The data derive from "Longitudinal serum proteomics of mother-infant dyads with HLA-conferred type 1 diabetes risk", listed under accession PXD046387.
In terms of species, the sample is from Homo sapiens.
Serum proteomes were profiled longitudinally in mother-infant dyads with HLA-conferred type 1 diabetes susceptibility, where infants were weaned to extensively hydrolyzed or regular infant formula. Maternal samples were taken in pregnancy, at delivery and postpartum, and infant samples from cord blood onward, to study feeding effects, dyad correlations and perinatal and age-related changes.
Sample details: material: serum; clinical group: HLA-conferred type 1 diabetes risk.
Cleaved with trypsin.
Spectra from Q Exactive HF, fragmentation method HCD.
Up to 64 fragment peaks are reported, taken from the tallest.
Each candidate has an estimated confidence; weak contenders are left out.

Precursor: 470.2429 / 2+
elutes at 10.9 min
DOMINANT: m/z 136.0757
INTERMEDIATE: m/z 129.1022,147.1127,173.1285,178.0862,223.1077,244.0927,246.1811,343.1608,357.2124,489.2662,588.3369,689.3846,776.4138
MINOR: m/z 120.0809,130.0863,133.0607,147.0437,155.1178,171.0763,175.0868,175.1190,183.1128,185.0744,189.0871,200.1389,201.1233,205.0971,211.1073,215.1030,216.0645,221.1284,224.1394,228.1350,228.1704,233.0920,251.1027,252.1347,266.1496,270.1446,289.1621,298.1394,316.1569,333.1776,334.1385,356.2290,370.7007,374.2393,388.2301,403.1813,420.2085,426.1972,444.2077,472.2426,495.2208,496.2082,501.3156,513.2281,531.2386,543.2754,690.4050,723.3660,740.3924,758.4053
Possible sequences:
  YSTVDQVK: 0.99
Formula: C41H66N10O15
Share of listed intensity explained: 78%
From protein: Ceruloplasmin (CP, P00450)
Location: 880-887
Organism: Homo sapiens
Observed mass: 938.471 Da
Stretches of unproven order: none
Annotated peaks: 147.1127 y1; 246.1811 y2; 374.2393 y3; 489.2662 y4; 588.3369 y5; 689.3846 y6; 776.4138 y7; 251.1027 b2; 129.1022 y1-H2O; 130.0863 y1-NH3; 228.1704 y2-H2O; 356.2290 y3-H2O; 357.2124 y3-NH3; 472.2426 y4-NH3; 758.4053 y7-H2O; 233.0920 b2-H2O; 334.1385 b3-H2O; 223.1077 a2; 171.0763 internal ST-H2O; 173.1285 internal TV-CO; 183.1128 internal TV-H2O; 189.0871 internal ST; 200.1389 internal QV-CO; 201.1233 internal TV; 215.1030 internal VD; 228.1350 internal QV; 244.0927 internal DQ; 343.1608 internal VDQ; 403.1813 internal STVD; 444.2077 internal TVDQ; 136.0757 imm Y